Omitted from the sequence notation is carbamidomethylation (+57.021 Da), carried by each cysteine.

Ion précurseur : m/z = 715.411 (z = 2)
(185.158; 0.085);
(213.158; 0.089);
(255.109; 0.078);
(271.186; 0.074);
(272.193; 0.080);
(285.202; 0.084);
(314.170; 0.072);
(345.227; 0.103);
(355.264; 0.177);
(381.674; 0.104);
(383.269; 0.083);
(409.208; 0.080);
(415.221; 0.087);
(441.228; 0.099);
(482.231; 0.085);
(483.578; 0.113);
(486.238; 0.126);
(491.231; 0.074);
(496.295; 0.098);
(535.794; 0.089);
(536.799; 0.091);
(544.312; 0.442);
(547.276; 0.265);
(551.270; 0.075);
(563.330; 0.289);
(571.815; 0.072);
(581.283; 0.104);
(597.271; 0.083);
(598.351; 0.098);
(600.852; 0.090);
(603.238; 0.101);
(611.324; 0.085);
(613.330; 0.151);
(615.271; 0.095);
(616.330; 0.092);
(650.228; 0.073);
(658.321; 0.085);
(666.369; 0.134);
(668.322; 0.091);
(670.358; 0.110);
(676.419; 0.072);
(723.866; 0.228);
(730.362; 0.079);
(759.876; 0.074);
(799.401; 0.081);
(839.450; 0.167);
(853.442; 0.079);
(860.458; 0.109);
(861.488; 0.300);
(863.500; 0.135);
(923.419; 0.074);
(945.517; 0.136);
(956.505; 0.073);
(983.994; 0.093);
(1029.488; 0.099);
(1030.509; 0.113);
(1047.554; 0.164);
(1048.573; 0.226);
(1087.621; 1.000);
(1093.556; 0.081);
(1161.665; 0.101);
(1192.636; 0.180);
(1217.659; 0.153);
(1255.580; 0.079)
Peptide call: VIGLGEGGALAFGLR, probability 0.90
Theoretical neutral mass: 1428.8089 Da
Bonds covered: 6 of 14
From protein: Conserved hypothetical cytosolic protein (CCNA_00524, A0A0H3C5N5)
Protein positions: 173-187
Neutral mass: 1428.807 Da
Order not fixed by the main ion series: V1-I2, G3-L4, G5-E6, G7-A9, A11-F12, G13-R15
Annotated peaks:
b2: 213.158
y3: 345.227
b4: 383.269
y5: 563.330
y12-H2O^2: 571.815
y6: 676.419
y9: 861.488
y11: 1047.554
y13: 1217.659

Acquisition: Species sampled: Caulobacter vibrioides NA1000. Conditions of this sample: strain: NA1000; material: whole cells. Proteins were subjected to digestion with trypsin. Measurements were performed with timsTOF Pro as the instrument.